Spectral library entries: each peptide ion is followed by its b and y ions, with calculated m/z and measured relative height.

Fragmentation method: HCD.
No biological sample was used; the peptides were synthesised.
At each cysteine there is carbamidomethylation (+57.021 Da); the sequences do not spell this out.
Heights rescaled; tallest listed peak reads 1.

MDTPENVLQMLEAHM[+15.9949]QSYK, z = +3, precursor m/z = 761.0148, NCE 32
147.113, 0.87 <y1>
199.108, 0.26 <y3++>
247.075, 1.00 <b2>
310.176, 0.13 <y2>
348.122, 0.27 <b3>
627.286, 0.15 <y10++>
672.302, 0.17 <y5>
747.858, 0.28 <y12++>
809.361, 0.17 <y6>
854.413, 0.13 <y14++>
880.398, 0.28 <y7>
918.935, 0.16 <y15++>
967.461, 0.39 <y16++>
1009.441, 0.13 <y8>
1122.525, 0.19 <y9>
1253.565, 0.25 <y10>
1381.624, 0.17 <y11>
1494.708, 0.15 <y12>

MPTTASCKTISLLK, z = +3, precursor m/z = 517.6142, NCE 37
147.113, 1.00 <y1>
187.144, 0.17 <y3++>
229.101, 0.06 <b2>
260.197, 0.51 <y2>
330.148, 0.11 <b3>
373.281, 0.08 <y3>
460.313, 0.33 <y4>
481.789, 0.06 <y8++>
525.305, 0.15 <y9++>
560.823, 0.12 <y10++>
573.397, 0.16 <y5>
611.347, 0.23 <y11++>
661.871, 0.31 <y12++>
674.445, 0.37 <y6>
710.397, 0.14 <y13++>
802.540, 0.23 <y7>
1049.602, 0.20 <y9>
1120.639, 0.18 <y10>
1221.687, 0.11 <y11>
1322.735, 0.07 <y12>

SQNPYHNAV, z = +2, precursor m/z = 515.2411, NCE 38
118.086, 0.08 <y1>
189.123, 0.05 <y2>
216.098, 1.00 <b2>
303.166, 0.04 <y3>
330.141, 0.10 <b3>
350.674, 0.03 <y6++>
440.225, 0.52 <y4>
603.289, 0.07 <y5>
700.341, 0.24 <y6>
814.384, 0.10 <y7>
841.359, 0.02 <b7>

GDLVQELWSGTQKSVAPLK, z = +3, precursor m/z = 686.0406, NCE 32
147.113, 0.37 <y1>
173.056, 0.07 <b2>
260.197, 0.11 <y2>
286.140, 1.00 <b3>
357.250, 0.57 <y3>
385.208, 0.14 <b4>
428.287, 0.12 <y4>
513.267, 0.05 <b5>
514.809, 0.08 <y10++>
558.325, 0.24 <y11++>
614.387, 0.09 <y6>
651.364, 0.42 <y12++>
707.906, 0.28 <y13++>
742.482, 0.06 <y7>
772.428, 0.38 <y14++>
836.457, 0.58 <y15++>
885.991, 0.18 <y16++>
955.505, 0.15 <b18++>
1028.610, 0.16 <y10>
1115.642, 0.32 <y11>
1301.721, 0.13 <y12>
1414.805, 0.08 <y13>

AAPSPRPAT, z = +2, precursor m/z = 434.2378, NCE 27
120.066, 0.01 <y1>
143.081, 0.07 <b2>
240.134, 0.01 <b3>
271.158, 0.04 <y5++>
288.155, 0.01 <y3>
314.674, 0.01 <y6++>
327.166, 0.01 <b4>
363.201, 1.00 <y7++>
398.719, 0.02 <y8++>
444.257, 0.01 <y4>
541.309, 0.61 <y5>
628.341, 0.23 <y6>
725.394, 0.29 <y7>
796.431, 0.01 <y8>

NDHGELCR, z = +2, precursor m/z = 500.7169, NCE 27
175.119, 0.04 <y1>
230.077, 0.03 <b2>
335.150, 0.02 <y2>
367.136, 0.10 <b3>
386.182, 1.00 <y6++>
424.158, 0.02 <b4>
443.695, 0.19 <y7++>
448.234, 0.06 <y3>
553.200, 0.04 <b5>
577.276, 0.06 <y4>
634.298, 0.52 <y5>
666.284, 0.02 <b6>
771.357, 0.12 <y6>
826.315, 0.02 <b7>
886.384, 0.01 <y7>

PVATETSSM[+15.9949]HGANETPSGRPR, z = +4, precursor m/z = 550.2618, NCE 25
175.119, 0.01 <y1>
197.128, 0.24 <b2>
268.166, 0.09 <b3>
335.193, 0.02 <y6++>
369.213, 0.02 <b4>
385.717, 0.09 <y7++>
426.881, 0.02 <y12+++>
498.256, 0.01 <b5>
504.904, 0.03 <y14+++>
529.235, 0.05 <b10++>
533.915, 0.03 <y15+++>
542.778, 0.02 <y10++>
557.745, 0.02 <b11++>
567.597, 0.11 <y16+++>
571.289, 0.09 <y11++>
610.611, 0.09 <y17+++>
639.819, 0.05 <y12++>
644.294, 0.25 <y18+++>
667.973, 1.00 <y19+++>
700.996, 0.12 <y20+++>
714.807, 0.03 <b14++>
756.852, 0.02 <y14++>
850.892, 0.03 <y16++>
915.413, 0.02 <y17++>